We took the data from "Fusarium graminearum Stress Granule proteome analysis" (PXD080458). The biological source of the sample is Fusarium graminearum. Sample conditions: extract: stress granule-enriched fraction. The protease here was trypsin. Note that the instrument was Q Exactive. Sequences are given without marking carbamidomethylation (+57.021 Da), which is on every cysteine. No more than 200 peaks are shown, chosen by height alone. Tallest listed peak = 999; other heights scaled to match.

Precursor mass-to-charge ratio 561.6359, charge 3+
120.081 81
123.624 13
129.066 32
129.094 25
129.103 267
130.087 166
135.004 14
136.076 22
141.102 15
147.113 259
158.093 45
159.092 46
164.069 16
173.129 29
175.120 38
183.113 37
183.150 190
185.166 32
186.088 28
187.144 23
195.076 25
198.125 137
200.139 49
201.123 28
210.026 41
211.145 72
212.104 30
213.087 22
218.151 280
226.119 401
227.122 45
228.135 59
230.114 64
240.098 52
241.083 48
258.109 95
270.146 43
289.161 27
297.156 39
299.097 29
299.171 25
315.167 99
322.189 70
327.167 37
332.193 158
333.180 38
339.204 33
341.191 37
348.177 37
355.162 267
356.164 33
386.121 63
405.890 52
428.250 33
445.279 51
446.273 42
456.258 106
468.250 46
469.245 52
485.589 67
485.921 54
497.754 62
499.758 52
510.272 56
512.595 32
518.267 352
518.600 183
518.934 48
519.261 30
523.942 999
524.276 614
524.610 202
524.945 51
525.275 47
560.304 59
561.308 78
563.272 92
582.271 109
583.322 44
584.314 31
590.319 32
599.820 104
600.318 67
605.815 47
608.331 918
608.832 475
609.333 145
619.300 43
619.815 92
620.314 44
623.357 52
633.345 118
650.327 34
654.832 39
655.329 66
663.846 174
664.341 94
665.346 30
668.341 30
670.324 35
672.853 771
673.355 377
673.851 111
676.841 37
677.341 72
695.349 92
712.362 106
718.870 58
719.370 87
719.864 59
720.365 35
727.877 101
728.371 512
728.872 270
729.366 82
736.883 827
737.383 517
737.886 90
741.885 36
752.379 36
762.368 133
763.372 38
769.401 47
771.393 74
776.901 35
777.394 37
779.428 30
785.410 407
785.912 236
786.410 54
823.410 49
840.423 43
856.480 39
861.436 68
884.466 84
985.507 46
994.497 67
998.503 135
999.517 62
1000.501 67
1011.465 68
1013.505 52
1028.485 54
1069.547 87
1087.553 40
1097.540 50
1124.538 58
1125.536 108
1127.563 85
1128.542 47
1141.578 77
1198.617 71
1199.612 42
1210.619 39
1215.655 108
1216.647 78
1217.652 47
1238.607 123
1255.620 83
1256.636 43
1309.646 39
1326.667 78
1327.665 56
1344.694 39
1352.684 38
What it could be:
1. LPQEPSRLEGMLNAK: almost certain, 99%
Modifications: none | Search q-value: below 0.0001 | Order not fixed by the main ion series: P5-E9, G10-M11
Labelled peaks:
523.942 → y14+++
608.331 → y11++
736.883 → y13++
672.853 → y12++
524.276 → y14+++ isotope
737.383 → y13++ isotope
728.371 → y13-NH3++
608.832 → y11++ isotope
785.410 → y14++
226.119 → int. PQ
673.355 → y12++ isotope
218.151 → y2
728.872 → y13-NH3++ isotope
355.162 → int. PQE
129.103 → y1-H2O
147.113 → y1
785.912 → y14++ isotope
524.610 → y14+++ 2nd isotope
183.150 → a2
663.846 → y12-H2O++
130.087 → y1-NH3
332.193 → y3
609.333 → y11++ 2nd isotope
198.125 → int. PQ-CO
633.345 → y6
673.851 → y12++ 2nd isotope
1215.655 → y11
456.258 → int. RLEG
599.820 → y11-NH3++
727.877 → y13-H2O++
315.167 → y3-NH3
258.109 → int. QE
619.815 → b11++
695.349 → int. PQEPSR
737.886 → y13++ 2nd isotope
211.145 → b2
600.318 → y11-NH3++ isotope
230.114 → int. QE-CO
228.135 → int. LN
786.410 → y14++ 2nd isotope
240.098 → int. QE-H2O
445.279 → y4
524.945 → y14+++ 3rd isotope
200.139 → y2-H2O
468.250 → b4
227.122 → int. PQ isotope
158.093 → int. NA-CO
583.322 → int. PSRLE
620.314 → b11++ isotope
1344.694 → y12
776.901 → y14-NH3++
356.164 → int. PQE isotope
339.204 → b3
428.250 → y4-NH3
201.123 → y2-NH3
186.088 → int. NA
299.171 → int. LNA